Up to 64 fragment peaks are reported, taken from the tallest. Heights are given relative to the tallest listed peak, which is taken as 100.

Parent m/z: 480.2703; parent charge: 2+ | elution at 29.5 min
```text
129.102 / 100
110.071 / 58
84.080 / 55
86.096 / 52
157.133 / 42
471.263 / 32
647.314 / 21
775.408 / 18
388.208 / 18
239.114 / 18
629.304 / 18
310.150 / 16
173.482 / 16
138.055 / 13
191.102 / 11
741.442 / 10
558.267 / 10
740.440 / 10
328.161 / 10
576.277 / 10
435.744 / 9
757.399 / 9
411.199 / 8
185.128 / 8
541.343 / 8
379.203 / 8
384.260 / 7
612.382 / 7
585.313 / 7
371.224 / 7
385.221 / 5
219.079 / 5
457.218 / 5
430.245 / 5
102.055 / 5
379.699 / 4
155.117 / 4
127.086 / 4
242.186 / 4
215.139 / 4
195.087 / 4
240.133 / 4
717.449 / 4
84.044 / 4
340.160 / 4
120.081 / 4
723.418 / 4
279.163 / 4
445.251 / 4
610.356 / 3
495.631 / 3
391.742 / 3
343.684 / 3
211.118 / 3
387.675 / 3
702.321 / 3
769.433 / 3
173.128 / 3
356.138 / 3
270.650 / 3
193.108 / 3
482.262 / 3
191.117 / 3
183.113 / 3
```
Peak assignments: 191.10 is y2 | 328.16 is y3 | 576.28 is y5 | 647.31 is y6 | 775.41 is y7 | 388.21 is y7++ | 185.13 is b2 | 384.26 is b4 | 769.43 is b7 | 385.22 is b7++ | 435.74 is b8++ | 310.15 is y3-H2O | 411.20 is y4-H2O | 558.27 is y5-H2O | 629.30 is y6-H2O | 757.40 is y7-H2O | 379.20 is y7-H2O++ | 379.70 is y7-NH3++ | 157.13 is a2 | 741.44 is a7 | 471.26 is prec-H2O++ | 211.12 is internal TH-CO | 239.11 is internal TH | 242.19 is internal LK | 340.16 is internal THT | 457.22 is internal AFTH | 84.08 is immonium K-NH3 | 86.10 is immonium L/I | 110.07 is immonium H | 120.08 is immonium F
Top hit: ALKAFTHTA
P(correct): 0.99
Molecular formula: C44H70N12O12
Monoisotopic mass: 958.5236 Da
Share of listed intensity explained: 65%
Bond coverage: 6 of 8
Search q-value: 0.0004
Protein match: Bifunctional purine biosynthesis protein ATIC (ATIC, P31939)
Taxon: Homo sapiens
Order not shown by the fragments: A1-L2, F5-T6

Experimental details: The sample was prepared from Homo sapiens. Sample details: run type: fraction series; strain: SK-N-MC expressing HLA-A*02:01; material: cells; health: Ewing sarcoma; treatment: interferon gamma; dose: 100 IU/mL; time: 24 h; extract: HLA class I peptides (bb7.2 immunoprecipitation); fraction: 4. The analysis was done without digesting the sample with a protease. Fragment spectra were generated by HCD and measured on Orbitrap Fusion.